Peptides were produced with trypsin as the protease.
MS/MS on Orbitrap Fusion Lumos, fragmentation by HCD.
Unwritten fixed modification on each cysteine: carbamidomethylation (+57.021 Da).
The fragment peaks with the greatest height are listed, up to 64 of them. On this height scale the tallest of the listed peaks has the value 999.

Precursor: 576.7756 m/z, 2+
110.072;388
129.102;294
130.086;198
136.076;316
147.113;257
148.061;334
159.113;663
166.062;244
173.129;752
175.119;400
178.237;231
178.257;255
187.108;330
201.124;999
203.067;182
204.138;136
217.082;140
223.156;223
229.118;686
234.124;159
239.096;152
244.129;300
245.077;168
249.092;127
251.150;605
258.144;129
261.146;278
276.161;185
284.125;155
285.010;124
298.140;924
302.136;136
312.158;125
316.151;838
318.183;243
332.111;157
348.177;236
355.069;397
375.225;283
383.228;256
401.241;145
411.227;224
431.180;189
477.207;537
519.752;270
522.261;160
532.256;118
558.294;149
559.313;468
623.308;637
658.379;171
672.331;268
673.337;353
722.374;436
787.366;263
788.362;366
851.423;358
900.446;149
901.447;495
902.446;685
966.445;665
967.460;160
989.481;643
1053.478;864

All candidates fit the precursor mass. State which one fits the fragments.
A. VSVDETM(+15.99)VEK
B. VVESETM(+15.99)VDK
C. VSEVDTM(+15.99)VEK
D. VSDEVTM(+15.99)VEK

D, namely VSDEVTM(+15.99)VEK.

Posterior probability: 99%
Explained peaks: y1 147.113 | y3 375.225 | y4 522.261 | y5 623.308 | y5 2+ 312.158 | y6 722.374 | y7 851.423 | y8 966.445 | y9 1053.478 | b2 187.108 | b3 302.136 | b4 431.180 | y1-H2O 129.102 | y1-NH3 130.086 | y2-H2O 258.144 | y5-CH4SO 559.313 | y6-CH4SO 658.379 | y8-CH4SO 902.446 | y9-CH4SO 989.481 | b3-H2O 284.125 | a2 159.113 | int SDE 332.111